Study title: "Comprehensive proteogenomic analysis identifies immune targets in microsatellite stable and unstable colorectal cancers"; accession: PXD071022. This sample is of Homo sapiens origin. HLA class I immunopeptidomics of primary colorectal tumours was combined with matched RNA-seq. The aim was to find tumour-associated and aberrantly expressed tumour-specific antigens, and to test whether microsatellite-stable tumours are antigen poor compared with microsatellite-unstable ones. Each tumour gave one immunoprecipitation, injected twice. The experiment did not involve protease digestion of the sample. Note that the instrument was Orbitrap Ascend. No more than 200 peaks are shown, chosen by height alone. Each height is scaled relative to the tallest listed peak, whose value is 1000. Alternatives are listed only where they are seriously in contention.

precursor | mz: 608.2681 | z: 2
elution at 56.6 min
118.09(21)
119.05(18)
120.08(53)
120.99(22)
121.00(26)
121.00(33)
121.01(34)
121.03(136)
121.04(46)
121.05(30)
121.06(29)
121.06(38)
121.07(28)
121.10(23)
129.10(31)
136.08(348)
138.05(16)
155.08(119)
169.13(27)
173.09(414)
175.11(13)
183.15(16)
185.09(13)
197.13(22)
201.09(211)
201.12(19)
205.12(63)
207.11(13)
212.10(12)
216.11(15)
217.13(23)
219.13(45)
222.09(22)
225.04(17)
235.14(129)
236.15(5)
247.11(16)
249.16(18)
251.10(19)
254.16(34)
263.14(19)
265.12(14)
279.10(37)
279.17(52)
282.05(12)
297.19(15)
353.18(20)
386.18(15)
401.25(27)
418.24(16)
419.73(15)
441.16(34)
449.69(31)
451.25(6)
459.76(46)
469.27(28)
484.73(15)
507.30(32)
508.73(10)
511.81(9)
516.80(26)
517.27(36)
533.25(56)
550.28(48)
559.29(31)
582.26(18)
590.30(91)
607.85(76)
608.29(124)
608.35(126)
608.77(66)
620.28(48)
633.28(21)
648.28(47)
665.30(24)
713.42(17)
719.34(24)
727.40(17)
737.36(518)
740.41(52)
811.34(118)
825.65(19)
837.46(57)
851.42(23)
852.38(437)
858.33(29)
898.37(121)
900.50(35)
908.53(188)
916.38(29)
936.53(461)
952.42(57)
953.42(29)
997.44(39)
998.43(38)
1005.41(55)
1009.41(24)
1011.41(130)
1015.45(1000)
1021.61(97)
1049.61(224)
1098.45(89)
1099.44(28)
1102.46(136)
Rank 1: AEYDFRNDSV
Confidence: 0.99
PTMs: none
Chemical formula: C52H74N14O20
Calculated mass: 1214.5204 Da
Intensity explained: 48%
From protein: General transcription and DNA repair factor IIH helicase/translocase subunit XPB (ERCC3, P19447)
Residues: 293-302
Protein's organism: Homo sapiens
Order not shown by the fragments: A1-E2, R6-D8
Peaks accounted for: 118.09 -> y1, 120.08 -> imm F, 136.08 -> imm Y, 173.09 -> a2, 201.09 -> b2, 205.12 -> y2, 251.10 -> YD-CO internal, 279.10 -> YD internal, 386.18 -> RND internal, 533.25 -> DFRN internal, 582.26 -> YDFR internal, 590.30 -> y5, 719.34 -> y6-H2O, 737.36 -> y6, 852.38 -> y7, 997.44 -> y8-H2O, 998.43 -> y8-NH3, 1011.41 -> b8, 1015.45 -> y8, 1098.45 -> b9, 1099.44 -> b9 13C
Apparently also in the isolation window: RPKPSSSPVIF/2 at m/z 607.85, with 254.16 -> b2, 279.17 -> y2, 740.41 -> b7, 837.46 -> b8, 936.53 -> b9, 1049.61 -> b10